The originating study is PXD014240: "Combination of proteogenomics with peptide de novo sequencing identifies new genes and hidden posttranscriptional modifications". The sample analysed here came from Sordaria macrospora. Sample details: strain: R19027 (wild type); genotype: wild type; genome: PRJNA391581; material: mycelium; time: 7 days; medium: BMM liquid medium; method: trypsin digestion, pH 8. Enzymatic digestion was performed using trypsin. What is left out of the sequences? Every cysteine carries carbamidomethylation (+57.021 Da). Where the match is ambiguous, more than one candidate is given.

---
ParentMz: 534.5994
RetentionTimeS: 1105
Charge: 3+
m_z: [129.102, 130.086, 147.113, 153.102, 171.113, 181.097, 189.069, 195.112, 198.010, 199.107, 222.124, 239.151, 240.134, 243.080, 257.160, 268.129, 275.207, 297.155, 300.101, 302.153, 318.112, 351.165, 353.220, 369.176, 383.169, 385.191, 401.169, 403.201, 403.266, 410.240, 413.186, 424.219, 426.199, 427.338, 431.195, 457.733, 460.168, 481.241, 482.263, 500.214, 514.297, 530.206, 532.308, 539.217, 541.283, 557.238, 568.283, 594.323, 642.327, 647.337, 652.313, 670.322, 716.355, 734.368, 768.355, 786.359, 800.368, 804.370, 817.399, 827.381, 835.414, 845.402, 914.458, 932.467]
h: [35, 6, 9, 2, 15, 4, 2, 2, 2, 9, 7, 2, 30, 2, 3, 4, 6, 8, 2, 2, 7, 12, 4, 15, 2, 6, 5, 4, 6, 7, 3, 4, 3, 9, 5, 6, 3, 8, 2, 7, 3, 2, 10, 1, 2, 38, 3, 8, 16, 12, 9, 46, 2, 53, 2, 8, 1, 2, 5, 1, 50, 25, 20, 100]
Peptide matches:
* [Gln->pyro-Glu]-QKEMGLPTSDEQKK (secure, 99%)
PTMs: cyclisation to pyroglutamate on the N-terminus
Theoretical neutral mass: 1600.7767 Da
Precursor error: -0.2 ppm
Intensity explained: 82%
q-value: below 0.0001
Organism: Sordaria macrospora
Observed mass: 1600.776 Da
Annotation: 129.102 [y1-H2O], 130.086 [y1-NH3], 147.113 [y1], 171.113 [internal GL], 181.097 [internal PT-H2O], 189.069 [internal MG], 199.107 [internal PT], 222.124 [b2-H2O], 240.134 [b2], 257.160 [internal QK], 275.207 [y2], 300.101 [internal EMG-H2O], 302.153 [internal MGL], 318.112 [internal EMG], 351.165 [b3-H2O], 369.176 [b3], 401.169 [internal PTSD], 403.266 [y3], 426.199 [b8-NH3++], 431.195 [internal EMGL], 457.733 [y8-H2O++], 460.168 [internal SDEQ], 500.214 [b4], 514.297 [y4-H2O], 530.206 [internal PTSDE], 532.308 [y4], 557.238 [b5], 642.327 [a6], 647.337 [y5], 652.313 [b6-H2O], 670.322 [b6], 716.355 [y6-H2O], 734.368 [y6], 817.399 [y7-H2O], 835.414 [y7], 914.458 [y8-H2O], 932.467 [y8]